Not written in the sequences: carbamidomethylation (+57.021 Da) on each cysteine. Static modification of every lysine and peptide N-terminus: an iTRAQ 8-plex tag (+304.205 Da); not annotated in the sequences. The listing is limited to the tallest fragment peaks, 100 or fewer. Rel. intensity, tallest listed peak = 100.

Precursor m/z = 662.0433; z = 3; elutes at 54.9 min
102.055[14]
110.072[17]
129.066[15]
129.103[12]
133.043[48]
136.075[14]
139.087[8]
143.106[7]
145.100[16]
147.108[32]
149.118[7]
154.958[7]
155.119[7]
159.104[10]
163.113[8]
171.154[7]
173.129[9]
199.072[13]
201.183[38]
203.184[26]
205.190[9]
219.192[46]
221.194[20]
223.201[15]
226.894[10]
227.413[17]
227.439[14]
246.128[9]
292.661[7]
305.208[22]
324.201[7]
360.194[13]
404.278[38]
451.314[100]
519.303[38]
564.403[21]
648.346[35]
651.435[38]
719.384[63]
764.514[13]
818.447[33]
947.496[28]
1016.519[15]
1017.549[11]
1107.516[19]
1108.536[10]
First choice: VN[+0.9840]EAVECLLSLK (confidence 0.99)
Calculated mass: 1983.1172 Da; Mass error: -4.6 ppm; Intensity explained: 53%; Bond coverage: 11 of 11; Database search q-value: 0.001; Protein match: Bifunctional glutamate/proline--tRNA ligase (EPRS1, A0A452FIH7); Neutral mass: 1983.108 Da; Stretches of unproven order: none
Identified fragments: 102.055 (immonium E) | 133.043 (immonium C(cam)) | 305.208 (cleaved tag) | 404.278 (b1) | 451.314 (y1) | 519.303 (b2) | 564.403 (y2) | 648.346 (b3) | 651.435 (y3) | 719.384 (b4) | 764.514 (y4) | 818.447 (b5) | 947.496 (b6) | 1107.516 (b7)

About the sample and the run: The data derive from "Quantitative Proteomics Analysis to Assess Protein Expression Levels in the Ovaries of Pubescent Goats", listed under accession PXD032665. The biological source of the sample is Capra hircus. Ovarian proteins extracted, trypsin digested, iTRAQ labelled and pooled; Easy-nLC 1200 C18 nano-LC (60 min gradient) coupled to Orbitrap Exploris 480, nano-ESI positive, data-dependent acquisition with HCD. Sample details: strain: Anhui white goat; material: ovary; itraq mix: prepubertal and pubertal ovaries. The sample was digested using trypsin.